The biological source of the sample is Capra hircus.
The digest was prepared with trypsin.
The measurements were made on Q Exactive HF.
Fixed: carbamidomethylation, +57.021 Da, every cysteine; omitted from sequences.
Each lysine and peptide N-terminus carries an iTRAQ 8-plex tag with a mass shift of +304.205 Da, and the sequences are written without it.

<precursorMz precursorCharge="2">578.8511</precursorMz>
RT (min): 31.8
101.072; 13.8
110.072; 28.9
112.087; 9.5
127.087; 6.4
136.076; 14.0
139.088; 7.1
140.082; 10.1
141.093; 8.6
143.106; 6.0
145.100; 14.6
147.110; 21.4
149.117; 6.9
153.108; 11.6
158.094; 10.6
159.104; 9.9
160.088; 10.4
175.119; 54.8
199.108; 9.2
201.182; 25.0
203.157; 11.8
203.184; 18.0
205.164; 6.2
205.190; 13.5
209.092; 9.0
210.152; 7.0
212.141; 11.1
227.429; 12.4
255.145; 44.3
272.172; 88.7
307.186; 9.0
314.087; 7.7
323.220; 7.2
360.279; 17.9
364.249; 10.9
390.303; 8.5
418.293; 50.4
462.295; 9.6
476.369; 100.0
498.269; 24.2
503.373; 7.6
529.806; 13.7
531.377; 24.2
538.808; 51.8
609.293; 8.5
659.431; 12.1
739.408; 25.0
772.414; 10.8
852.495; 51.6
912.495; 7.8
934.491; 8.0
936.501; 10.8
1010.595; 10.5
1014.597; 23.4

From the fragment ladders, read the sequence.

The precursor ion at m/z 578.8511 carries charge 2+, so its neutral mass is 1155.688 Da.

y fragments, read from the C-terminus, starting with one water and one proton (19.018):
y1 175.119: +156.101 = R
y2 272.172: +97.053 = P
y4 498.269: +226.097 = a gap that fits E + P (order open)
y6 739.408: +241.139 = a gap that fits L/I + Q (order open)
MH+ - last y ion: 417.29 = L/I with the terminal +304.21

b ladder (N-terminus first), start = proton (1.007):
b1 418.293: +417.286 = L/I with the terminal +304.21
b2 531.377: +113.084 = L/I
b3 659.431: +128.054 = Q

So far the sequence reads LLQ[226.097 Da]PR, with masses in place of the unread parts. L stands for leucine or isoleucine, which have the same mass.

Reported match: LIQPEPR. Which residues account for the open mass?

226.097 Da is PE, whose residues add up to 226.095.
Total: 1155.692 Da calculated, 1155.688 Da from the precursor.

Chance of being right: 90%
Peak annotations:
Imm-Q: 101.072
Imm-R-NH3: 112.087
y1-NH3: 158.094
y1: 175.119
y2-NH3: 255.145
y2: 272.172
a1: 390.303
b1: 418.293
y4: 498.269
b2: 531.377
y5-NH3: 609.293
b3: 659.431
y6: 739.408